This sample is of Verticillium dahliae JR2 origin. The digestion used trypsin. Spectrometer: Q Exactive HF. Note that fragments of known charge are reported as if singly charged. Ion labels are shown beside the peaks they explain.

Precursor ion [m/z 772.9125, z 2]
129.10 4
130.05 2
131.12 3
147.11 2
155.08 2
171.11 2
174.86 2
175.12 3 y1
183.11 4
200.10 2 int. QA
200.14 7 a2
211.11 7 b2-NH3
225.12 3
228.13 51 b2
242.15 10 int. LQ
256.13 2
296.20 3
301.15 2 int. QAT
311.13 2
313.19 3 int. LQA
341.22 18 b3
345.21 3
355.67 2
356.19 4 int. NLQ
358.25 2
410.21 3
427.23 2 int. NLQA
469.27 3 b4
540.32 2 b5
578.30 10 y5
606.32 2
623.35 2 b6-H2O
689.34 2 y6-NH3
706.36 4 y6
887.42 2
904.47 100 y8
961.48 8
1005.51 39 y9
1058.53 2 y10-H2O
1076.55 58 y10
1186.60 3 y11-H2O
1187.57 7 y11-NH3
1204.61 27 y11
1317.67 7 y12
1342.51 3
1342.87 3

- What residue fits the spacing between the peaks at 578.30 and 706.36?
  Gap: 128.06 | Match: glutamine (Q) | Residue mass: 128.06

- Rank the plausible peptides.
  LNLQATPTQGAQFR, probability 99%

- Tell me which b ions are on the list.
  b2, b3, b4 and b5.

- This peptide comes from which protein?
  Coatomer subunit delta (BJF96_g4551, A0A2J8EXR8), residues 321 to 334.